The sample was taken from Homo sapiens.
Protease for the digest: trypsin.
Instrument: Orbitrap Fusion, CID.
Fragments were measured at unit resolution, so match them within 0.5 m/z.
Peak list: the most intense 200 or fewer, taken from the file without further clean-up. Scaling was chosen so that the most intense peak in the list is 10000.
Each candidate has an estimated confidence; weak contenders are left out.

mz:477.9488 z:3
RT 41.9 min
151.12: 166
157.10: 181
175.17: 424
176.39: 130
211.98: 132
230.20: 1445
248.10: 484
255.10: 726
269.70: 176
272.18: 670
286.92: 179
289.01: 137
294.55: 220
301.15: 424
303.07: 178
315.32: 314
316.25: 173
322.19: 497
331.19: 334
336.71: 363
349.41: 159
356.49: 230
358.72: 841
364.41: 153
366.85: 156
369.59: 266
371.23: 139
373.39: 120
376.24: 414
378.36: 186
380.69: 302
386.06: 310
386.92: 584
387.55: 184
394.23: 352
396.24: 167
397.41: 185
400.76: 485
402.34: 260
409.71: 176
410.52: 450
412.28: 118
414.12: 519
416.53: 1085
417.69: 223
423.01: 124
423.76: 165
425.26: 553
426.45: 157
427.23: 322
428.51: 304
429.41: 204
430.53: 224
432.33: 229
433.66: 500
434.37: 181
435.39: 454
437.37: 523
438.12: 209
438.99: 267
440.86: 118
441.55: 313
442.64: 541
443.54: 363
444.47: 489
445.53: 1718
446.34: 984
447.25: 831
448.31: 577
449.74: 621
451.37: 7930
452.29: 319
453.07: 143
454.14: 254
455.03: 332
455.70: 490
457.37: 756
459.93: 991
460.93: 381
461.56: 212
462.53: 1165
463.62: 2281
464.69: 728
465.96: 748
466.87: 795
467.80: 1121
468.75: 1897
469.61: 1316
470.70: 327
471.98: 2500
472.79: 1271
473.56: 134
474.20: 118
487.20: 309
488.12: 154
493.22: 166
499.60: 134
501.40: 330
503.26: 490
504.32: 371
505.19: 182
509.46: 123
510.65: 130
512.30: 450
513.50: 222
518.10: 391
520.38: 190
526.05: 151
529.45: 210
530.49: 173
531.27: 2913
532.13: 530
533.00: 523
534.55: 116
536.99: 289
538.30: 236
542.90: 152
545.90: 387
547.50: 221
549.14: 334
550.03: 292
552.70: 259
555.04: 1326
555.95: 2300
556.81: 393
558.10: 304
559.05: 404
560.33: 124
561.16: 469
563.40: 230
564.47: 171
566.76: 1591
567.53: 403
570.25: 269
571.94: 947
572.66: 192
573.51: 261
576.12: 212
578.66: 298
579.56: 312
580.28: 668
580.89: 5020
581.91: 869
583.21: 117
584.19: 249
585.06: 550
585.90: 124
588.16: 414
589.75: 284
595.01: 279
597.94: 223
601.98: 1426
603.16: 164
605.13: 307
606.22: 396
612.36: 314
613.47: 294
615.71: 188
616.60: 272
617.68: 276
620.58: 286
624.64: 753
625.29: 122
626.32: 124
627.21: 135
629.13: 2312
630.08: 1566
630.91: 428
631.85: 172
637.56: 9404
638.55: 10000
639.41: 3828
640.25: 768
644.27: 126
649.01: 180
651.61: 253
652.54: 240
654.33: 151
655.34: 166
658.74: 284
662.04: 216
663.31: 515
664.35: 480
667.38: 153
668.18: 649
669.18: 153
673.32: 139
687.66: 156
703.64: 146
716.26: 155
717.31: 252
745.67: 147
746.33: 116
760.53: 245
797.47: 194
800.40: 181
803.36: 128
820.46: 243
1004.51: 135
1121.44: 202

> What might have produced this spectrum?
(tmt)-ATEGQSK(tmt)PR [confident]

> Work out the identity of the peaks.
175.17 y(1)+; 272.18 y(2)+; 358.72 y(4)++ or b(5)++; 451.37 y(6)++; 471.98 precursor-H2O+++; 531.27 b(3)+; 532.13 b(3)+ isotope; 566.76 y(8)++; 571.94 b(7)-H2O++; 580.89 b(7)++; 629.13 b(8)++ or y(3)+

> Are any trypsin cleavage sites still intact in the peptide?
Missed sites: 0.

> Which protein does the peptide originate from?
Protein FAM193A (FAM193A, P78312), residues 1069 to 1077.

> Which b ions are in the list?
b3 and b7.

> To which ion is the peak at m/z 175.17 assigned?
The ion y(1)+ gives the peak at m/z 175.17; it corresponds to the last residue (R), charge 1+.